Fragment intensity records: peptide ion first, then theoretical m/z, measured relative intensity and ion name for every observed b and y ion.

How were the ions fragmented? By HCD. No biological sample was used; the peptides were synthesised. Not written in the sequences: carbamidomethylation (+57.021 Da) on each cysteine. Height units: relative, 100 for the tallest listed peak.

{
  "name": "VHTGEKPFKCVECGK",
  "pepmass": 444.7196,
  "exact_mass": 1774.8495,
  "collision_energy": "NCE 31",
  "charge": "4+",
  "m_z": [147.113, 204.134, 237.135, 338.182, 364.165, 375.201, 375.512, 376.657, 395.204, 418.211, 440.704, 461.225, 480.232, 493.208, 512.782, 513.915, 514.239, 524.246, 543.922, 559.601, 562.765, 592.276, 592.798, 626.812, 652.341, 691.334, 719.844, 752.307, 770.368, 880.402, 1027.470, 1124.523],
  "height": [9, 12, 79, 9, 37, 2, 48, 6, 6, 3, 27, 2, 7, 33, 1, 27, 49, 16, 2, 33, 100, 22, 3, 11, 4, 3, 11, 40, 8, 19, 9, 7],
  "annotation": ["y1", "y2", "b2", "b3", "y3", "b7(2+)", "y9(3+)", "y6(2+)", "b4", "y10(3+)", "y7(2+)", "y11(3+)", "y12(3+)", "y4", "b9(2+)", "y13(3+)", "y8(2+)", "b5", "b14(3+)", "y14(3+)", "y9(2+)", "y5", "b10(2+)", "y10(2+)", "b6", "y11(2+)", "y12(2+)", "y6", "y13(2+)", "y7", "y8", "y9"]
}

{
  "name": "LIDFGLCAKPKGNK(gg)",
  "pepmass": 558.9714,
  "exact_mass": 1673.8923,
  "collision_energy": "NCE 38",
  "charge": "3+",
  "m_z": [227.175, 261.156, 342.202, 375.199, 432.220, 508.769, 558.299, 560.315, 565.311, 593.822, 657.368, 667.356, 724.869, 785.463, 856.500, 1016.531, 1186.636],
  "height": [18, 28, 8, 7, 19, 14, 7, 6, 12, 22, 100, 16, 18, 27, 27, 43, 9],
  "annotation": ["b2", "y1", "b3", "y2", "y3", "y8(2+)", "b10(2+)", "y4", "y9(2+)", "y10(2+)", "y5", "y11(2+)", "y12(2+)", "y6", "y7", "y8", "y10"]
}

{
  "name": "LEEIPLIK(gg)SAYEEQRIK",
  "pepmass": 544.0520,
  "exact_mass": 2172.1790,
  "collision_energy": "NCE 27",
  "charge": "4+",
  "m_z": [147.113, 243.134, 260.197, 272.682, 337.203, 372.177, 455.909, 483.256, 485.261, 493.604, 518.775, 531.298, 562.291, 563.649, 582.313, 601.344, 644.358, 673.399, 683.360, 687.372, 695.397, 739.902, 796.444, 802.442, 808.482, 844.970, 901.512, 965.505, 1123.574],
  "height": [5, 36, 2, 2, 2, 18, 6, 5, 12, 13, 7, 3, 33, 100, 13, 8, 3, 6, 54, 5, 16, 32, 10, 3, 3, 88, 5, 3, 3],
  "annotation": ["y1", "b2", "y2", "y4(2+)", "y5(2+)", "b3", "y10(3+)", "y7(2+)", "b4", "y11(3+)", "y8(2+)", "y12(3+)", "y9(2+)", "y13(3+)", "b5", "y14(3+)", "y15(3+)", "y5", "y10(2+)", "y16(3+)", "b6", "y11(2+)", "y12(2+)", "y6", "b7", "y13(2+)", "y14(2+)", "y7", "y9"]
}

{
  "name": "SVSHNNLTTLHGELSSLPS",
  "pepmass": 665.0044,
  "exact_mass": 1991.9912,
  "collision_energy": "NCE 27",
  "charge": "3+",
  "m_z": [203.103, 316.187, 411.199, 525.242, 602.807, 631.318, 695.839, 752.369, 795.897, 839.413, 895.955, 1067.548, 1204.607],
  "height": [100, 1, 1, 1, 4, 2, 10, 14, 11, 17, 17, 2, 1],
  "annotation": ["y2", "y3", "b4", "b5", "b11(2+)", "b12(2+)", "b13(2+)", "b7", "b15(2+)", "b16(2+)", "b17(2+)", "b10", "b11"]
}

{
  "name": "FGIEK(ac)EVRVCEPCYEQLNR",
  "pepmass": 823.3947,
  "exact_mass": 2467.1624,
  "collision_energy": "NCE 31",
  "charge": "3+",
  "m_z": [175.119, 205.097, 318.181, 402.246, 501.274, 530.305, 540.251, 617.329, 659.347, 812.372, 822.410, 861.906, 926.427, 982.441, 1011.480, 1076.001, 1079.494, 1100.610, 1132.544, 1161.054, 1208.536, 1368.567, 1389.683, 1467.635],
  "height": [10, 15, 8, 2, 3, 12, 25, 3, 13, 23, 20, 32, 41, 12, 69, 100, 53, 7, 18, 44, 7, 6, 9, 2],
  "annotation": ["y1", "b2", "b3", "y3", "b8(2+)", "y4", "y8(2+)", "b5", "y5", "y12(2+)", "y6", "y13(2+)", "y14(2+)", "y7", "y15(2+)", "y16(2+)", "y8", "b9", "y17(2+)", "y18(2+)", "y9", "y10", "b11", "y11"]
}

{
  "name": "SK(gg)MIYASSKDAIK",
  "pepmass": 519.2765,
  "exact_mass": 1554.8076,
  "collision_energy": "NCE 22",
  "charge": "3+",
  "m_z": [147.113, 330.177, 331.234, 374.714, 410.232, 461.218, 491.764, 548.306, 574.302, 613.298, 613.826, 648.816, 661.388, 705.358, 734.895, 737.365, 748.420, 808.402, 819.457, 982.520],
  "height": [18, 17, 9, 7, 7, 5, 14, 13, 10, 16, 100, 10, 6, 14, 5, 7, 22, 9, 10, 7],
  "annotation": ["y1", "b2", "y3", "y7(2+)", "y8(2+)", "b3", "y9(2+)", "y10(2+)", "b4", "b10(2+)", "y11(2+)", "b11(2+)", "y6", "b12(2+)", "y12(2+)", "b5", "y7", "b6", "y8", "y9"]
}

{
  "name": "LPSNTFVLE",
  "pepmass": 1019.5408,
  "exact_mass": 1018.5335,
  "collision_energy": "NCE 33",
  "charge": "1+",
  "m_z": [211.144, 298.176, 412.219, 513.267, 660.335, 759.404, 872.488],
  "height": [39, 14, 54, 58, 79, 100, 17],
  "annotation": ["b2", "b3", "b4", "b5", "b6", "b7", "b8"]
}

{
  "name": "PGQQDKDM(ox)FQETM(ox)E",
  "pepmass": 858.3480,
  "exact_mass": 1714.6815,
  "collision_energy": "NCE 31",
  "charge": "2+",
  "m_z": [148.060, 155.081, 283.140, 295.096, 396.144, 411.199, 525.186, 526.226, 596.259, 653.245, 654.321, 660.780, 711.304, 769.348, 781.311, 784.821, 800.313, 916.383, 1063.451, 1191.510, 1320.552, 1421.600],
  "height": [11, 8, 44, 100, 67, 25, 7, 48, 14, 11, 24, 11, 20, 23, 4, 5, 5, 17, 14, 24, 17, 6],
  "annotation": ["y1", "b2", "b3", "y2", "y3", "b4", "y4", "b5", "b10(2+)", "y5", "b6", "b11(2+)", "b12(2+)", "b7", "y12(2+)", "b13(2+)", "y6", "b8", "b9", "b10", "b11", "b12"]
}

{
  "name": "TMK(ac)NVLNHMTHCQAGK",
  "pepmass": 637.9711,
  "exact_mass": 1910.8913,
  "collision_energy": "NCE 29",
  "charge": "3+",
  "m_z": [147.113, 204.134, 233.095, 275.171, 403.201, 490.753, 517.244, 535.237, 563.261, 592.258, 616.312, 648.800, 698.335, 700.320, 755.342, 801.367, 840.409, 905.929, 932.408, 1069.467, 1183.510],
  "height": [13, 6, 9, 7, 10, 2, 2, 6, 8, 11, 2, 26, 17, 6, 55, 12, 100, 9, 9, 5, 5],
  "annotation": ["y1", "y2", "b2", "y3", "b3", "b8(2+)", "b4", "y9(2+)", "y5", "y10(2+)", "b5", "y11(2+)", "y12(2+)", "y6", "b12(2+)", "y7", "y14(2+)", "y15(2+)", "y8", "y9", "y10"]
}

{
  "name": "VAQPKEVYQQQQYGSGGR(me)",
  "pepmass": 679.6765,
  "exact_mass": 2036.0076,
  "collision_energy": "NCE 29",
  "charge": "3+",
  "m_z": [171.113, 189.135, 299.171, 303.178, 305.651, 369.680, 390.210, 433.709, 447.231, 522.280, 586.309, 610.294, 643.300, 650.338, 653.362, 714.367, 738.353, 752.430, 795.899, 821.403, 866.411, 869.929, 915.493, 924.947, 969.477, 994.470, 1043.552, 1122.529, 1171.611, 1285.592, 1299.669, 1513.703],
  "height": [19, 1, 26, 10, 1, 1, 15, 1, 85, 6, 9, 100, 1, 10, 5, 8, 69, 21, 3, 3, 38, 33, 24, 3, 4, 18, 22, 4, 11, 2, 4, 1],
  "annotation": ["b2", "y1", "b3", "y3", "y6(2+)", "y7(2+)", "y4", "y8(2+)", "y5", "b9(2+)", "b10(2+)", "y6", "y11(2+)", "b11(2+)", "b6", "b12(2+)", "y7", "b7", "b13(2+)", "y14(2+)", "y8", "y15(2+)", "b8", "b17(2+)", "y17(2+)", "y9", "b9", "y10", "b10", "y11", "b11", "y13"]
}

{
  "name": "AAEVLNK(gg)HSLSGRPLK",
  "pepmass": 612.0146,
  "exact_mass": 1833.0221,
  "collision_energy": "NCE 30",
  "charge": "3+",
  "m_z": [143.081, 147.113, 272.124, 371.193, 497.793, 618.862, 657.404, 675.884, 732.426, 781.960, 846.481, 857.520, 882.000, 994.579],
  "height": [48, 18, 39, 12, 7, 14, 18, 61, 100, 89, 83, 17, 18, 13],
  "annotation": ["b2", "y1", "b3", "b4", "y9(2+)", "y10(2+)", "y6", "y11(2+)", "y12(2+)", "y13(2+)", "y14(2+)", "y8", "y15(2+)", "y9"]
}

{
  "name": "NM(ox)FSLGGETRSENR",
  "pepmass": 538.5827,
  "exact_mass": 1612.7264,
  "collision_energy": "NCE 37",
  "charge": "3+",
  "m_z": [175.119, 262.086, 289.162, 381.696, 474.728, 503.239, 505.237, 559.781, 603.297, 676.831, 762.385, 1005.471, 1196.536],
  "height": [13, 30, 27, 29, 6, 65, 8, 41, 98, 100, 1, 2, 1],
  "annotation": ["y1", "b2", "y2", "y6(2+)", "y8(2+)", "y9(2+)", "y4", "y10(2+)", "y11(2+)", "y12(2+)", "y6", "y9", "b11"]
}

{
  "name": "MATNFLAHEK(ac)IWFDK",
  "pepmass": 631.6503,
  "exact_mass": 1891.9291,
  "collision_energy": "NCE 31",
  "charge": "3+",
  "m_z": [147.113, 203.085, 262.140, 304.133, 409.208, 508.237, 572.793, 595.287, 608.311, 664.854, 708.372, 738.388, 795.409, 845.933, 878.477, 881.452, 1007.520, 1144.579, 1215.616, 1328.700],
  "height": [62, 98, 96, 23, 75, 7, 45, 89, 58, 47, 38, 50, 54, 98, 38, 100, 60, 62, 78, 24],
  "annotation": ["y1", "b2", "y2", "b3", "y3", "b9(2+)", "y8(2+)", "y4", "y9(2+)", "y10(2+)", "y5", "y11(2+)", "y12(2+)", "y13(2+)", "y6", "y14(2+)", "y7", "y8", "y9", "y10"]
}